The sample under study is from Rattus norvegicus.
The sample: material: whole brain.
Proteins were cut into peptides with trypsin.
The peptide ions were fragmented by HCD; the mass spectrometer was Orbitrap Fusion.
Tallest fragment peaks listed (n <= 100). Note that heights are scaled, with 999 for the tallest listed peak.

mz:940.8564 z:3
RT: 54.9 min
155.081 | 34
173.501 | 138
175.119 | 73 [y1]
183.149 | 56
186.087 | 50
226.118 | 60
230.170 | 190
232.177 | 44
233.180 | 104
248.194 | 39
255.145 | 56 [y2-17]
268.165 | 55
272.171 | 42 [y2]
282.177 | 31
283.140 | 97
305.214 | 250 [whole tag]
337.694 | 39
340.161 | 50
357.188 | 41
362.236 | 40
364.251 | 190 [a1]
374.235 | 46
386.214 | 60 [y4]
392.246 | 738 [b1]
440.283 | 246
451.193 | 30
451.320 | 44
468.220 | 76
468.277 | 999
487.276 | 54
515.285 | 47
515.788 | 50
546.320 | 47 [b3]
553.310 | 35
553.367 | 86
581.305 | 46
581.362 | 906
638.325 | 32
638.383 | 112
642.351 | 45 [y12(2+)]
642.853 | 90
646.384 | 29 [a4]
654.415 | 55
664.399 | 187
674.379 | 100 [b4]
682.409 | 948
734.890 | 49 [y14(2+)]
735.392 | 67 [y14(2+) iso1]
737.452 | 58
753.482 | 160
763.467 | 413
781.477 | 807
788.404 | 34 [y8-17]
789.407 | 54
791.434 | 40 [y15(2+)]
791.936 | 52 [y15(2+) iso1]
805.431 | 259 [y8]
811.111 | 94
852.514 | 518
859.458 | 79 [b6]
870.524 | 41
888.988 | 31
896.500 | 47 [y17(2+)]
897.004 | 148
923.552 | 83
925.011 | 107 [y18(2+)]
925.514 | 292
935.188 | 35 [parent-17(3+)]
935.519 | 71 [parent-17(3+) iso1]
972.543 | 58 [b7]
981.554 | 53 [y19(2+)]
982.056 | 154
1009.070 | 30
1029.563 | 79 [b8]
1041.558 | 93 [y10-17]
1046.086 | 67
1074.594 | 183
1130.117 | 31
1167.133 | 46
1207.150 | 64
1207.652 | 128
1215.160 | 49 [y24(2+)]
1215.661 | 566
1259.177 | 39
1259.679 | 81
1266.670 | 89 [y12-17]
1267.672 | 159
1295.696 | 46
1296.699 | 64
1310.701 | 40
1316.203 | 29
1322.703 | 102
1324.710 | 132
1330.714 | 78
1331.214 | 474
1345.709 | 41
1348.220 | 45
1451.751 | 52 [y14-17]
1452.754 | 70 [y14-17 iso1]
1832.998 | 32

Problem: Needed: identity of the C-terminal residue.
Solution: Arginine, symbol R.

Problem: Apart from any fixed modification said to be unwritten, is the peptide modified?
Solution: Yes. The peptide carries the following: a TMTpro tag on the N-terminus.

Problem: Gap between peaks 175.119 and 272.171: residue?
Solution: Gap: 97.052 | Match: proline (P) | Residue mass: 97.053

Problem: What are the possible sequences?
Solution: [+304.2071]-SPGQGQLGPLLGQPQPRPPPQGGPR (prob. 0.99)

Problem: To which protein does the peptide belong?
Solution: Synapsin-3 (Syn3, O70441), residues 418 to 442.